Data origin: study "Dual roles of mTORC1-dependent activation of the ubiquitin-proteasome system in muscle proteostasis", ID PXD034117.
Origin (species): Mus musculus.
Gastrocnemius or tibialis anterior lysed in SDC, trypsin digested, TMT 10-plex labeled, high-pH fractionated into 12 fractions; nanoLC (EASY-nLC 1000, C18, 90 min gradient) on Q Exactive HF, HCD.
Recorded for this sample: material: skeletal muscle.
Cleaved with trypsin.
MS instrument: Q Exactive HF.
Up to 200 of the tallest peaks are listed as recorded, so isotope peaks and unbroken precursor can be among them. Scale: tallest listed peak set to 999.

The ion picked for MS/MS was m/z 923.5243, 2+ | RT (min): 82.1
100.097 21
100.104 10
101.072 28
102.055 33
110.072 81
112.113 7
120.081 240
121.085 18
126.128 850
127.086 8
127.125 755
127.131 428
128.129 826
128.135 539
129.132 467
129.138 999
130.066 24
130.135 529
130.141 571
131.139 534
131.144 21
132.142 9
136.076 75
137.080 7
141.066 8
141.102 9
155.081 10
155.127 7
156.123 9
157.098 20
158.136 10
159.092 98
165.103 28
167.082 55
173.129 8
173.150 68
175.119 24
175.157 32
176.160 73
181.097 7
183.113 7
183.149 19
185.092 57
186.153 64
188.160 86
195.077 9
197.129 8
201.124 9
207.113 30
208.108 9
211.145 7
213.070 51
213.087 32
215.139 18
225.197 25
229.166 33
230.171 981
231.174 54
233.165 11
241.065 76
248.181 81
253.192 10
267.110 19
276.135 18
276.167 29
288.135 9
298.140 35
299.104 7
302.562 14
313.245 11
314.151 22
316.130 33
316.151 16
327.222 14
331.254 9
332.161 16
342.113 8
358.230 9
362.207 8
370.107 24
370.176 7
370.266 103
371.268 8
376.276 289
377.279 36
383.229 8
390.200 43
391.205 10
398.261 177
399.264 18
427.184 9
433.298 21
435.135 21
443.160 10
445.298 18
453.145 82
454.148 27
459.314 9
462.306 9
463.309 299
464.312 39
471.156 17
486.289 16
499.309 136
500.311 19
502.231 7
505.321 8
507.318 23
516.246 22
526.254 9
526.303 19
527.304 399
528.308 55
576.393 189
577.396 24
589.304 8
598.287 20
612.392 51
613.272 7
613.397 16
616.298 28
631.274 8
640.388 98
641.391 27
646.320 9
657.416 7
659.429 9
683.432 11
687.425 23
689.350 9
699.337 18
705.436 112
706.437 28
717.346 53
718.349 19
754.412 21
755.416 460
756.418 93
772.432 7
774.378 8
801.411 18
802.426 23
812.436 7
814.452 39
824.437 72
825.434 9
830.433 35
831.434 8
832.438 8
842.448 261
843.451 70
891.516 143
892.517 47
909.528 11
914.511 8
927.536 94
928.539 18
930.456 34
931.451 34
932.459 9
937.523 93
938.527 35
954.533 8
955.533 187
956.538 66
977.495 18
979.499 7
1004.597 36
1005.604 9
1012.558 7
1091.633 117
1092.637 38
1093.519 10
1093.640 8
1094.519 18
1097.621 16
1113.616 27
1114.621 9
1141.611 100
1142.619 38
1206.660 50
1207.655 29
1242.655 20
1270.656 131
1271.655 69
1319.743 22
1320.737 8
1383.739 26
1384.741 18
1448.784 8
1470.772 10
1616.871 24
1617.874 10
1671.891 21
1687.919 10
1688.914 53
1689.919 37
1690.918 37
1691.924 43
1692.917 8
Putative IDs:
- (tmt)-PAEIDSLWEISK(tmt) (0.99)
Calculated mass: 1845.0290 Da; Mass error: +2.8 ppm; Explained intensity: 82%; Bonds covered: 11 of 11; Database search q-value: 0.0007; Species: Mus musculus; Neutral mass: 1845.034 Da; Order not fixed by the main ion series: none
Interpreted peaks: immonium E at 102.055, reporter at 126.128, reporter at 127.125, reporter at 127.131, reporter at 128.129, reporter at 128.135, reporter at 129.132, reporter at 129.138, reporter at 130.135, reporter at 130.141, reporter at 131.139, reporter at 131.144, reporter iso1 at 132.142, immonium W at 159.092, internal SL-CO at 173.129, internal SL-H2O at 183.113, internal SL at 201.124, whole tag at 230.171, whole tag iso1 at 231.174, internal WE-CO at 288.135, internal IDS-H2O at 298.140, internal WE at 316.130, internal IDS at 316.151, b1 at 327.222, a2 at 370.266, a2 iso1 at 371.268, y1 at 376.276, y1 iso1 at 377.279, b2 at 398.261, b2 iso1 at 399.264, y2-H2O at 445.298, y2 at 463.309, y2 iso1 at 464.312, a3 at 499.309, a3 iso1 at 500.311, internal DSLW at 502.231, internal SLWE at 516.246, b3 at 527.304, b3 iso1 at 528.308, y3 at 576.393, y3 iso1 at 577.396, a4 at 612.392, a4 iso1 at 613.397, b4 at 640.388, b4 iso1 at 641.391, y4-H2O at 687.425, y4 at 705.436, y4 iso1 at 706.437, b5 at 755.416, b5 iso1 at 756.418, a6 at 814.452, b6-H2O at 824.437, b6-H2O iso1 at 825.434, b6 at 842.448, b6 iso1 at 843.451, y5 at 891.516, y5 iso1 at 892.517, p-H2O(2+) at 914.511, a7 at 927.536, a7 iso1 at 928.539, b7-H2O at 937.523, b7-H2O iso1 at 938.527, b7 at 955.533, b7 iso1 at 956.538, y6 at 1004.597, y6 iso1 at 1005.604, y7 at 1091.633, y7 iso1 at 1092.637, y7 iso2 at 1093.640, a8 at 1113.616, a8 iso1 at 1114.621, b8 at 1141.611, b8 iso1 at 1142.619, y8 at 1206.660, y8 iso1 at 1207.655, a9 at 1242.655, b9 at 1270.656, b9 iso1 at 1271.655, y9 at 1319.743, y9 iso1 at 1320.737, b10 at 1383.739, b10 iso1 at 1384.741, y10 at 1448.784, b11 at 1470.772